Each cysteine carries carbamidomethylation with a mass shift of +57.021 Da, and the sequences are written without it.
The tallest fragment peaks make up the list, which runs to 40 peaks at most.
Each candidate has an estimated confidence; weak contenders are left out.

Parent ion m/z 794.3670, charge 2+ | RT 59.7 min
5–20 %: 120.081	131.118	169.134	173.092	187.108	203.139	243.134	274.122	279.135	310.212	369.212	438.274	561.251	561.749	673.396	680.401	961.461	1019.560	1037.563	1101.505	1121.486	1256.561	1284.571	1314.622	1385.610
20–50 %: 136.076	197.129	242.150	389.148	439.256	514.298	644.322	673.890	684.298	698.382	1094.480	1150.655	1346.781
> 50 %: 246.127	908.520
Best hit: CIDVRPGYCYTAL
Estimated confidence: 0.99
Modified residues: only the fixed ones | Elemental formula: C69H106N18O21S2 | Precursor mass error: -1.7 ppm | Matched intensity: 35% | Cleavages seen: 7 of 12 | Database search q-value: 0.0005 | Species: Homo sapiens | Precursor neutral mass: 1586.719 Da | Cleavage: one end was not made by the enzyme | Stretches of unproven order: C1-I2, V4-R5, P6-Y8, A12-L13
Assigned peaks: {"136.076": "Imm-Y", "203.139": "y2", "246.127": "a2", "274.122": "b2", "389.148": "b3", "561.251": "b9^2", "561.749": "b9^2 13C", "644.322": "b5", "684.298": "b11-18^2", "961.461": "b8", "1121.486": "b9", "1256.561": "a10", "1284.571": "b10", "1314.622": "y11", "1385.610": "b11"}

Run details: The sample was obtained from Homo sapiens. Label-free proteomic comparison of nasal mucosal tissue from patients with chronic rhinosinusitis and matched non-CRS control subjects, to find differentially expressed proteins linked to epithelial-mesenchymal transition. Only one CRS patient run is present in this deposit. Sample conditions: material: nasal mucosa tissue; clinical group: chronic rhinosinusitis. Protein digestion was performed with trypsin. Instrument: Q Exactive HF, HCD.